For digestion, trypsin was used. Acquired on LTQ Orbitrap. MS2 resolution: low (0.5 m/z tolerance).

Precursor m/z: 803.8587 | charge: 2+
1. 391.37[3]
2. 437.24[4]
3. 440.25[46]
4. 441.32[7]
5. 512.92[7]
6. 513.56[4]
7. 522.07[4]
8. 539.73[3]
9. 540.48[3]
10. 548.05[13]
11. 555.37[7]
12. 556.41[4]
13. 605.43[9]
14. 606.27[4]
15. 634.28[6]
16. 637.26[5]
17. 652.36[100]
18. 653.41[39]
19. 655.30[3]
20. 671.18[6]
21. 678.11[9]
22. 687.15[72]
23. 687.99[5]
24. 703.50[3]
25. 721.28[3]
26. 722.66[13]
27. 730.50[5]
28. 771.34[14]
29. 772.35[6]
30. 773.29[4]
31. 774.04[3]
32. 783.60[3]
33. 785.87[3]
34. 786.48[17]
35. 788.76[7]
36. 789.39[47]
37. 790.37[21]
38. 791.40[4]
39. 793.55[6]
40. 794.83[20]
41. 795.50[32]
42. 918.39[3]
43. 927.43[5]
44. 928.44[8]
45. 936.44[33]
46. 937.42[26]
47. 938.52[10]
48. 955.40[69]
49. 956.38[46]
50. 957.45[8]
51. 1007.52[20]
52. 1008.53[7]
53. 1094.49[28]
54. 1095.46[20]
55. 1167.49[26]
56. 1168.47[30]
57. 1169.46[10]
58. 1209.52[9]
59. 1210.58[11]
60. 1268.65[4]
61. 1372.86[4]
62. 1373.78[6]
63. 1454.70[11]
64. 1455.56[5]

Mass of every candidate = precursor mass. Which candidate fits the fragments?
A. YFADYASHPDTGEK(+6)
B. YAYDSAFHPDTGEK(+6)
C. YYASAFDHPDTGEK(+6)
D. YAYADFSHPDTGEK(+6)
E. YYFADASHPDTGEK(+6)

B, namely YAYDSAFHPDTGEK(+6).

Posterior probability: 99%
Explained peaks: {"440.25": "y4+", "555.37": "y5+", "652.36": "y6+", "789.39": "y7+", "936.44": "y8+", "1007.52": "y9+", "1094.49": "y10+", "548.05": "y10++", "1209.52": "y11+", "605.43": "y11++", "687.15": "y12++", "722.66": "y13++", "671.18": "b6+", "955.40": "b8+", "1167.49": "b10+", "1268.65": "b11+", "1454.70": "b13+", "634.28": "y6-H2O+", "771.34": "y7-H2O+", "918.39": "y8-H2O+", "927.43": "a8+", "794.83": "prec-H2O++", "441.32": "y4+ isotope", "653.41": "y6+ isotope", "790.37": "y7+ isotope", "956.38": "b8+ isotope", "1008.53": "y9+ isotope", "1095.46": "y10+ isotope", "1455.56": "b13+ isotope"}